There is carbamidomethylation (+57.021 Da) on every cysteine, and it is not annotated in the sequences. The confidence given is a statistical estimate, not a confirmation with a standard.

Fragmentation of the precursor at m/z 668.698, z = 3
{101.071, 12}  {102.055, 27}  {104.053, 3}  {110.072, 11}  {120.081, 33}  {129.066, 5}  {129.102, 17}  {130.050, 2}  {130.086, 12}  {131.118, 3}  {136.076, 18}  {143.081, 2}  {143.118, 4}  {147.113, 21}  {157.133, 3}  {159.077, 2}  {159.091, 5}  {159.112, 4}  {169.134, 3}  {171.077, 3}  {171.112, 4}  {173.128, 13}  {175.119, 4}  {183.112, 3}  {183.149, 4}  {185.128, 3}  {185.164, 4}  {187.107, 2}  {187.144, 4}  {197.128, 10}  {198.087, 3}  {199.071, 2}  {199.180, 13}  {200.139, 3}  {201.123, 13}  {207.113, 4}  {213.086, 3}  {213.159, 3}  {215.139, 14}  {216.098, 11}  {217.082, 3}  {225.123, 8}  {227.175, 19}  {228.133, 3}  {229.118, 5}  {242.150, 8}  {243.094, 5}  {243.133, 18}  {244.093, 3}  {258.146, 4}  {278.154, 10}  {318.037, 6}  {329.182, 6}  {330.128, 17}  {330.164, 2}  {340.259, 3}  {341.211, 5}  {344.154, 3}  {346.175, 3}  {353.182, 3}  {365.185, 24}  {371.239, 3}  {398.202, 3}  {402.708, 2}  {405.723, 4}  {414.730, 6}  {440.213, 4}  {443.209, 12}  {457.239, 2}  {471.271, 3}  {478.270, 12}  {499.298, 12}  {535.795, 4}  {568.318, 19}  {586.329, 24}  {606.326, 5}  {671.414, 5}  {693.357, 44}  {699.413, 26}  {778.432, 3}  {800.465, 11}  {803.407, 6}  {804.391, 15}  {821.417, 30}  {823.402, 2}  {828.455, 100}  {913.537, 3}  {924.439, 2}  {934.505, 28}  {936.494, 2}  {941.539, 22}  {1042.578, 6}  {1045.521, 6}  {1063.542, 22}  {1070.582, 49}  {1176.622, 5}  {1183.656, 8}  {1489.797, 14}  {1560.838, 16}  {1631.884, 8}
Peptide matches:
1. RTLQSLEIELQSQLSMK: 0.99
Modifications: none
Elemental formula: C85H150N24O29S
Monoisotopic mass: 2003.0721 Da
Share of listed intensity explained: 70%
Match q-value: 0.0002
Measured neutral mass: 2003.072 Da
Order not fixed by the main ion series: R1-L3
Peak assignments: 101.071 is Q immonium, 102.055 is E immonium, 104.053 is M immonium, 129.102 is y(1)-H2O, 130.086 is y(1)-NH3, 147.113 is y(1), 173.128 is int(SL-CO), 183.112 is int(SL-H2O), 187.144 is int(TL-CO), 197.128 is int(TL-H2O), 198.087 is int(QS-H2O), 201.123 is int(SL), 215.139 is int(TL), 216.098 is int(QS), 225.123 is int(LE-H2O), 242.150 is int(LQ), 243.133 is int(LE), 278.154 is y(2), 329.182 is int(LQS), 330.164 is int(SLE), 344.154 is int(QSQ), 365.185 is y(3), 371.239 is b(3), 405.723 is b(7)-H2O^2+, 414.730 is b(7)^2+, 457.239 is int(LQSQ), 471.271 is b(8)^2+, 478.270 is y(4), 499.298 is b(4), 535.795 is b(9)^2+, 568.318 is b(5)-H2O, 586.329 is b(5), 606.326 is y(5), 671.414 is a(6), 693.357 is y(6), 699.413 is b(6), 800.465 is a(7), 803.407 is y(7)-H2O, 804.391 is y(7)-NH3, 821.417 is y(7), 828.455 is b(7), 934.505 is y(8), 941.539 is b(8), 1063.542 is y(9), 1070.582 is b(9), 1176.622 is y(10), 1183.656 is b(10)

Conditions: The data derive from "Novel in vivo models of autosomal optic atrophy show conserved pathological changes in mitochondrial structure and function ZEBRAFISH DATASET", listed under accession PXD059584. The sample was obtained from Danio rerio. The sample: material: larval heads. Digestion protease: trypsin. The instrument in this experiment was Q Exactive. The software merged each recognised isotope cluster into one peak at charge 1.